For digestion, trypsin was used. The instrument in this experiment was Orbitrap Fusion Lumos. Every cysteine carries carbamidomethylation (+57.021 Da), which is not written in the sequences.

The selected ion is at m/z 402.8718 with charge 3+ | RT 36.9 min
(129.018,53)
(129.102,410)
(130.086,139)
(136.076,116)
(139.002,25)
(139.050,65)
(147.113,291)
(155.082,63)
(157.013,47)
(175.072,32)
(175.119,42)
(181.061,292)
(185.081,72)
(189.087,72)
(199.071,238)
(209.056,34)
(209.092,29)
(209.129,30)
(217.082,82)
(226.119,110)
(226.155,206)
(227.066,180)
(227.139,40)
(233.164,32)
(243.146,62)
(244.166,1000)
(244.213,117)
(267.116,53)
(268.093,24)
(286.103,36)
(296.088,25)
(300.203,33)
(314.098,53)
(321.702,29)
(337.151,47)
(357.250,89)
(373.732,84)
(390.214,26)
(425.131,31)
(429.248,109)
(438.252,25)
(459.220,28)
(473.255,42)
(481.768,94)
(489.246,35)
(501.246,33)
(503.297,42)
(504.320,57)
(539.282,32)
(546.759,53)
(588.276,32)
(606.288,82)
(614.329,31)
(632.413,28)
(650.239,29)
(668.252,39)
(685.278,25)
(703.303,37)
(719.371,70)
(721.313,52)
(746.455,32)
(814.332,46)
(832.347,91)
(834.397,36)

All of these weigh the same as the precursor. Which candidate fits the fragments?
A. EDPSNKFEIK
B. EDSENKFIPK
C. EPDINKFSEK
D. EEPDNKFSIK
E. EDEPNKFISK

Choice B, EDSENKFIPK. b and y ions that find a matching peak: 3 for A, 10 for B, 2 for C, 2 for D and 3 for E.

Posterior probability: 99%
Ions assigned: 147.113 -> y(1), 244.166 -> y(2), 357.250 -> y(3), 504.320 -> y(4), 632.413 -> y(5), 746.455 -> y(6), 373.732 -> y(6)++, 438.252 -> y(7)++, 481.768 -> y(8)++, 539.282 -> y(9)++, 129.102 -> y(1)-H2O, 130.086 -> y(1)-NH3, 226.155 -> y(2)-H2O, 227.139 -> y(2)-NH3, 429.248 -> y(7)-H2O++, 473.255 -> y(8)-NH3++, 227.066 -> b(2)-H2O, 314.098 -> b(3)-H2O, 685.278 -> b(6)-H2O, 832.347 -> b(7)-H2O, 217.082 -> a(2), 243.146 -> NK internal, 390.214 -> NKF internal, 459.220 -> SENK internal, 503.297 -> NKFI internal